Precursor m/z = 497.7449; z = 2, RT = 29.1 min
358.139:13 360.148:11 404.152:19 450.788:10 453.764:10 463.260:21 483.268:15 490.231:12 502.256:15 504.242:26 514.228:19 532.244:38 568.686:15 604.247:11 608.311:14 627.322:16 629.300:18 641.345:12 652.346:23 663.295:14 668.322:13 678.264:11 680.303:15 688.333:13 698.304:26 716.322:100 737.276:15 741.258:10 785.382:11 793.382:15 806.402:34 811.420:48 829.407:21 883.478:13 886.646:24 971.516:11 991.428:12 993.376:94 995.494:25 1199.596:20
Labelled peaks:
- y(4), 463.260
- a(7), 504.242
- b(7)-H2O, 514.228
- b(7), 532.244
- b(8), 629.300
- a(9), 688.333
- b(9)-H2O, 698.304
- b(9), 716.322
- y(9), 806.402
- b(10), 829.407
Top candidate: STGAAGSPSLF - 98%
Mods: none
Explained intensity: 37%
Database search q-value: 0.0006
Neutral mass: 993.475 Da

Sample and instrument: The sample comes from Phytophthora nicotianae. The sample: material: zoospore flagella membrane fraction; time: zoospore stage; medium: V8 liquid medium, then 2% water agar for 7 days, zoospores released in water; extract: membrane-enriched (Mem-PER), SDS-PAGE gel band in-gel tryptic digest. Digestion enzyme: trypsin. Mass spectrometer used: timsTOF Pro.